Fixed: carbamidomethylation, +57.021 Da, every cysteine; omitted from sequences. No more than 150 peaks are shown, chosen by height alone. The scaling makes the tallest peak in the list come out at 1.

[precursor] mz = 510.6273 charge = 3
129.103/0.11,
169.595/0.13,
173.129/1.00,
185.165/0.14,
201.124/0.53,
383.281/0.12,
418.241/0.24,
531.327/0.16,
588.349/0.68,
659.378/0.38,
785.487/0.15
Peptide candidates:
1. TVVLAGATSAAGLATAR (prob. 90%)
Monoisotopic mass: 1528.8573 Da
Cleavages seen: 4 of 16
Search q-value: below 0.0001
Precursor neutral mass: 1528.860 Da
What each peak is:
* 173.129 = a2+
* 588.349 = y6+
* 201.124 = b2+
* 418.241 = y4+
* 531.327 = y5+

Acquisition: Source organism: Microbacterium sp. Enzyme: trypsin. What were the spectra measured on? Q Exactive HF.